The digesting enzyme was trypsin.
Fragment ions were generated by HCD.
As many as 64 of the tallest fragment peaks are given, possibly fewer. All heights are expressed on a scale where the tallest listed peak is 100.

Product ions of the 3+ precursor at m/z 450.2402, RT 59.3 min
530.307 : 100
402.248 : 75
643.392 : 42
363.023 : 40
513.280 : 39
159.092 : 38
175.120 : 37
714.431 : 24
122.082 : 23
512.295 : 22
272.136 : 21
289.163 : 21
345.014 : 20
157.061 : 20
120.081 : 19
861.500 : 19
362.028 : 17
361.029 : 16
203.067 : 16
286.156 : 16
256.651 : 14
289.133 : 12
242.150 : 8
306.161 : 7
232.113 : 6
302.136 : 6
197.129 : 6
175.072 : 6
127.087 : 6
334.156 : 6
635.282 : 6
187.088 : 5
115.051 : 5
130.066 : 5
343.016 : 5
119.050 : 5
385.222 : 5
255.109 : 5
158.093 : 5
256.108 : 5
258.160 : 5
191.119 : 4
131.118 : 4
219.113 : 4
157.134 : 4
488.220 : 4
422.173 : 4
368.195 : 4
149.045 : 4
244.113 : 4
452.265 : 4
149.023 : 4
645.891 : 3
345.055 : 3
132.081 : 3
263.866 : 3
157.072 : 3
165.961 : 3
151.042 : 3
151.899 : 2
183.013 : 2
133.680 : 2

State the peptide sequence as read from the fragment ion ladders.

Given a precursor m/z of 450.2402 and a charge of 3+, the neutral mass equals 1347.699 Da.

The y series is read from the C-terminus and starts from water plus a proton (19.018):
y1 175.120: +156.102 = R
y2 289.163: +114.043 = N
y3 402.248: +113.085 = L/I
y4 530.307: +128.059 = Q
y5 643.392: +113.085 = L/I
y6 714.431: +71.039 = A
y7 861.500: +147.069 = F
What remains between the final y ion and the whole peptide (MH+)? 487.21 = an unresolved gap

The b-ion series, read from the N-terminus, with a start of 1.007 (one proton):
b2 203.067: +202.060 = perhaps A + M, or D + S (order unknown)
b3 302.136: +99.069 = V
b4 488.220: +186.084 = W
b5 635.282: +147.062 = F

The steps fix {202.060}VWFALQLNR, where a mass stands for residues that they leave open. Read L as L or I.

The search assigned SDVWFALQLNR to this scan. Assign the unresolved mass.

- SD: calculated 202.059, observed 202.060
Its calculated mass is 1347.694 Da, and the precursor gives 1347.699.

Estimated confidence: 0.99
Peak labels: {"120.081": "imm(F)", "158.093": "y1-NH3", "159.092": "imm(W)", "175.072": "a2", "175.120": "y1", "191.119": "FA-CO internal", "203.067": "b2", "219.113": "FA internal", "242.150": "LQ internal", "258.160": "VW-CO internal", "272.136": "y2-NH3", "286.156": "VW internal", "289.163": "y2", "302.136": "b3", "306.161": "WF-CO internal", "334.156": "WF internal", "385.222": "y3-NH3", "402.248": "y3", "488.220": "b4", "512.295": "y4-H2O", "513.280": "y4-NH3", "530.307": "y4", "635.282": "b5", "643.392": "y5", "714.431": "y6", "861.500": "y7"}